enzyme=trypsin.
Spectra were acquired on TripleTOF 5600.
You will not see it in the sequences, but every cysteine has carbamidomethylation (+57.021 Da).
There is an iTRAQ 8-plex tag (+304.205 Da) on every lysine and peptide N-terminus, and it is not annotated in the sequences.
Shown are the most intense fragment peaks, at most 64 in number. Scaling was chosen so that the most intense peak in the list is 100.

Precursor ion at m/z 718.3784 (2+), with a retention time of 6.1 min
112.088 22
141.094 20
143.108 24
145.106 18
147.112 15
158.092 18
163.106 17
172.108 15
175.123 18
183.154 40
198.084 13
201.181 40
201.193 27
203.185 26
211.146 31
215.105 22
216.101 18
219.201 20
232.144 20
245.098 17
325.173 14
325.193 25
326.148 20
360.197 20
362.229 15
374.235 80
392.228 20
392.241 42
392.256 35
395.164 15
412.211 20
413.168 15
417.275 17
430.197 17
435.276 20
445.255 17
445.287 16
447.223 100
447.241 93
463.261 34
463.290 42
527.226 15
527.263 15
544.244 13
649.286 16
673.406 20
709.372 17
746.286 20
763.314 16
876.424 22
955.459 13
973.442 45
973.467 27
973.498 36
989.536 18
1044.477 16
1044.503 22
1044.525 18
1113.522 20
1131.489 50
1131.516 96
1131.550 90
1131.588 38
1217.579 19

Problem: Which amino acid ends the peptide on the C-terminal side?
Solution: Arginine, symbol R.

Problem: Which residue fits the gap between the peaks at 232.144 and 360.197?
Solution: The spacing comes out at 128.053. That corresponds to glutamine (Q), residue mass 128.059.

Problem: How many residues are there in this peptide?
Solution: A total of 11 residues.

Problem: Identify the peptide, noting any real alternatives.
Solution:
1. SAPINSDSQGR, 0.99

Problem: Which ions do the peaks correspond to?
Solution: [(112.088, "immonium R-NH3"), (158.092, "y1-NH3+"), (232.144, "y2+"), (360.197, "y3+"), (392.241, "b1+"), (430.197, "y4-NH3+"), (447.223, "y4+"), (463.290, "b2+"), (544.244, "y5-H2O+"), (649.286, "y6+"), (673.406, "b4+"), (709.372, "precursor-H2O++"), (876.424, "y8+"), (955.459, "y9-H2O+"), (973.467, "y9+"), (989.536, "b7+"), (1044.503, "y10+")]

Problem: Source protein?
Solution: Phosphatidylinositol 5-phosphate 4-kinase type-2 beta (Pip4k2b, O88377), residues 124 to 134.

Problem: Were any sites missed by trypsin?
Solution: Zero.